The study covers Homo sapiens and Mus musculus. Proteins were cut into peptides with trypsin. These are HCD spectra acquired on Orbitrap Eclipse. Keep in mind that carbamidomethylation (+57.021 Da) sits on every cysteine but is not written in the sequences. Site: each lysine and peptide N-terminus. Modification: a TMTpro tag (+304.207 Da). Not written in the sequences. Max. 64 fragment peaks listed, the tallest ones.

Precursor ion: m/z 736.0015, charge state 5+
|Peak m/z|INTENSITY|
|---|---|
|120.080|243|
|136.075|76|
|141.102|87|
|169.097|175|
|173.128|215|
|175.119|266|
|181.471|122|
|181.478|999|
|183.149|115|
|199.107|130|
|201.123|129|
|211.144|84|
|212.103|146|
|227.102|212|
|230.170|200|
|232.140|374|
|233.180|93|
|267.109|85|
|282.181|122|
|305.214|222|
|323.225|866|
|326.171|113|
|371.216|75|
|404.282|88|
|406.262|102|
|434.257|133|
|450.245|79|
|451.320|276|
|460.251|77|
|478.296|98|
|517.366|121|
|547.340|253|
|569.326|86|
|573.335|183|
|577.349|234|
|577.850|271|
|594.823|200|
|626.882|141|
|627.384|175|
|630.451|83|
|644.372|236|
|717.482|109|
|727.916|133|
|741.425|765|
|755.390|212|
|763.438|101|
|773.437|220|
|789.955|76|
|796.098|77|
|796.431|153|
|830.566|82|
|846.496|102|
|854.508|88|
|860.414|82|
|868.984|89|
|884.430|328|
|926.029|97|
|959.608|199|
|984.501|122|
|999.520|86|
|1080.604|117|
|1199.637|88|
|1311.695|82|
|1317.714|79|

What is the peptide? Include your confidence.
VLLSLEHGVW(+15.99)APNLHFHNPNPEIPALLDGR (90%)

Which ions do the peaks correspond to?
120.080 imm. F
175.119 y1+
232.140 y2+
282.181 int IPA
305.214 tag ion
371.216 y7++
404.282 b1+
460.251 y4+
517.366 b2+
573.335 y5+
577.349 b8++
577.850 b8++ isotope
626.882 b9++
627.384 b9++ isotope
630.451 b3+
644.372 y6+
717.482 b4+
727.916 b10++
741.425 y7+
763.438 b11++
830.566 b5+
854.508 y8+
868.984 b13++
959.608 b6+
1080.604 y10+

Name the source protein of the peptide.
Fatty acid synthase (Fasn, P19096, Mus musculus), residues 344 to 373.

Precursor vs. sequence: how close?
Calculated m/z: 736.0002; error: +1.8 ppm.

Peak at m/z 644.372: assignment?
That peak, m/z 644.372, is y6+: the last 6 residues (ALLDGR), charge 1+.

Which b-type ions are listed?
b1, b2, b3, b4, b5, b6, b8, b9, b10, b11 and b13.